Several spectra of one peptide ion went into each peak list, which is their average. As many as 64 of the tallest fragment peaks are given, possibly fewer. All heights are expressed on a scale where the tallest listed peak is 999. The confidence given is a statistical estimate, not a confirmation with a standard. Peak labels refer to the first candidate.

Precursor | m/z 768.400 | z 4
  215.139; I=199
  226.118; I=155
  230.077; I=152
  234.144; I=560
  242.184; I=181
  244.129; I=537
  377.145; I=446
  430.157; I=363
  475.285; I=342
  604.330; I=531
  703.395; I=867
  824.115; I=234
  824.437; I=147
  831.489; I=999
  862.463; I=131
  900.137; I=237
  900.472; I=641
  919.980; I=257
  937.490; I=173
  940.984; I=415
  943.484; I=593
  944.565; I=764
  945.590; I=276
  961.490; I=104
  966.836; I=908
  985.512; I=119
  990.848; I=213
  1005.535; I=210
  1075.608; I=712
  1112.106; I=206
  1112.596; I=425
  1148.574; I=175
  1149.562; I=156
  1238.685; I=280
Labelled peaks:
m/z 215.14: int. TL
m/z 226.12: b3-18
m/z 230.08: int. ND
m/z 234.14: y2
m/z 242.18: int. LK
m/z 244.13: b3
m/z 377.15: int. NDF
m/z 430.16: int. AEND
m/z 475.29: y4
m/z 604.33: y5
m/z 703.40: y6
m/z 831.49: y7
m/z 900.14: y23^3
m/z 900.47: y23^3 iso1
m/z 940.98: y16^2
m/z 944.57: y8
m/z 966.84: y25^3
m/z 1075.61: y9
m/z 1112.11: y19^2
m/z 1112.60: y19^2 iso1
m/z 1238.69: y10
Candidates: {"TAAENDFVTLKKDVDNAYMIKVELQSK": "very high"}
Taxon: Homo sapiens

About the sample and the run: The analysed material came from Homo sapiens. Peptides were fragmented with HCD.